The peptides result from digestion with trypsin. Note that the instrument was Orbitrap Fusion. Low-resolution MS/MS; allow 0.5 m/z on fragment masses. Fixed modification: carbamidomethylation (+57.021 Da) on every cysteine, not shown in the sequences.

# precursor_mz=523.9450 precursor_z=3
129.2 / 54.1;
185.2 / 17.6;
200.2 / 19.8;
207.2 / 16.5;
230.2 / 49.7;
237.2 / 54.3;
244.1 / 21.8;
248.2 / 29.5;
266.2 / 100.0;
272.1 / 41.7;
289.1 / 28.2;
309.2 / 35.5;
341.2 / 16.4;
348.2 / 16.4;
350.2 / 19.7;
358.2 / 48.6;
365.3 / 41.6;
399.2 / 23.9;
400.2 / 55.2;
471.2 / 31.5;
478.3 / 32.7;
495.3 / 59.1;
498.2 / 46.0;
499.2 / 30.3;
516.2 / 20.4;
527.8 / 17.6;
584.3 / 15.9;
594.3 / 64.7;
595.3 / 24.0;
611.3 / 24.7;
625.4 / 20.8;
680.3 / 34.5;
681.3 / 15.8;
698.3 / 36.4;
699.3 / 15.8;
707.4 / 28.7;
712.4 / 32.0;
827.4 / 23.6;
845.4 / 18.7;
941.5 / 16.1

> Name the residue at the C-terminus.
Residue: asparagine (N).

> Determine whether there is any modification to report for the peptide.
No, none to report.

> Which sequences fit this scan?
QCQVLSFIVHKPN [99%]

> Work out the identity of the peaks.
230.2 y2
248.2 y4++
272.1 b2-NH3
289.1 b2
341.2 y3-NH3
358.2 y3
399.2 b3-H2O
400.2 b3-NH3
471.2 y8++
478.3 y4-NH3
495.3 y4
498.2 b4-H2O
516.2 b4
527.8 y9++
594.3 y5
595.3 y5 isotope
611.3 b5-H2O
707.4 y6
941.5 y8

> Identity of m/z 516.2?
m/z 516.2 corresponds to b4, i.e. the first 4 residues (QCQV), charge 1+.